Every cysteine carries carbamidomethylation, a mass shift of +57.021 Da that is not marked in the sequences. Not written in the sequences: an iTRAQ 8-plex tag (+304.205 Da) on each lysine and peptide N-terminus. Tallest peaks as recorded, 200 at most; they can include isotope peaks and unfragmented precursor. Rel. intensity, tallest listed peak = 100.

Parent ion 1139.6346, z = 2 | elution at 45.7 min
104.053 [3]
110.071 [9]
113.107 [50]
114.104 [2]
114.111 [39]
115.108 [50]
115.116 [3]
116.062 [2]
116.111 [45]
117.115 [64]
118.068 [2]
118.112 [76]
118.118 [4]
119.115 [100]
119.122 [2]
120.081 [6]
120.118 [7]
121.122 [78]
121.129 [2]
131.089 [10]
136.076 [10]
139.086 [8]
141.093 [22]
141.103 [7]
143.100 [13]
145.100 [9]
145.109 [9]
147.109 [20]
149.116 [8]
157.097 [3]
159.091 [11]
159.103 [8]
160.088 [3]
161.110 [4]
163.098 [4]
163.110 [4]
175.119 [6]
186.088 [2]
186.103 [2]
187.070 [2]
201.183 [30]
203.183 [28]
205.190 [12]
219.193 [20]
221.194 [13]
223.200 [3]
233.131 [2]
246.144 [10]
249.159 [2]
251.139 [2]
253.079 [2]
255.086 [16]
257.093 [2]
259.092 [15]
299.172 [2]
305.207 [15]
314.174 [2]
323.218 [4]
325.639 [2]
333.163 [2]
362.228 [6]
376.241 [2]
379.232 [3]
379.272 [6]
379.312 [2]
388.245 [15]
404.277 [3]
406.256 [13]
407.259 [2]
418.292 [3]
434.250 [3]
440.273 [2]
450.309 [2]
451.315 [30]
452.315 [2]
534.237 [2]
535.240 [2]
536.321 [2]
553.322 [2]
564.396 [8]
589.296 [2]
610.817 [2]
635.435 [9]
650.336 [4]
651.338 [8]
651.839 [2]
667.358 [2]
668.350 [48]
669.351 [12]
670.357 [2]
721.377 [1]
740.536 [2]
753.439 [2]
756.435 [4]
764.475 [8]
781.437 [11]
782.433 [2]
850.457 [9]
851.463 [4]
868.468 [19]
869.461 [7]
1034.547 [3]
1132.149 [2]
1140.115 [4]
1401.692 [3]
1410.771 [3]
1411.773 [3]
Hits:
  TFDLSPSWYIEALK - 0.99
Mods: only the fixed ones; Formula: C94[13C]14H164N22[15N]2O29; Explained intensity: 64%; Protein match: Phycocyanin alpha subunit (cpcA1, B0JHB6); Residues: 121-134; Residues whose order the peaks leave open: P6-Y9
Annotation: reporter (113.107), reporter (114.104), reporter (114.111), reporter (115.108), reporter (115.116), reporter (116.111), reporter (117.115), reporter (118.112), reporter (118.118), reporter (119.115), reporter (119.122), reporter (120.118), reporter (121.122), Y immonium (136.076), W immonium (159.091), tag ion (305.207), b1 (406.256), b1 13C (407.259), y1 (451.315), y1 13C (452.315), b2 (553.322), y2 (564.396), y3 (635.435), b3-H2O (650.336), b3 (668.350), b3 13C (669.351), b3 13C2 (670.357), a4 (753.439), y4 (764.475), b4 (781.437), b4 13C (782.433), b5-H2O (850.457), b5-H2O 13C (851.463), b5 (868.468), b7-H2O (1034.547), b9 (1401.692), y9 (1410.771), y9 13C (1411.773)

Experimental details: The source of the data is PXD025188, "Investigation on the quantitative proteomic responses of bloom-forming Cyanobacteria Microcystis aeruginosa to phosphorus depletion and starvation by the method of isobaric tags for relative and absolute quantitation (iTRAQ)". The sample was prepared from Microcystis aeruginosa. The study asks how phosphorus limitation changes the proteome of the bloom-forming cyanobacterium Microcystis aeruginosa FACHB-905 and its microcystin production. Cultures were grown for 7 days at 5.4, 0.054 or 0 mg/L phosphorus, and biological replicates were combined in one 8-plex iTRAQ experiment. The runs are the 15 SCX fractions of that single labelled mixture. Sample conditions: strain: FACHB-905; material: cells; medium: BG-11 with varied phosphorus; time: 7 days; mixed conditions: phosphorus 5.4 mg/L (2 replicates), 0.054 mg/L (3 replicates), 0 mg/L (3 replicates); fraction: SCX fraction 9. Digestion protease: trypsin. Peptides were fragmented with HCD and the spectra were recorded on Q Exactive HF.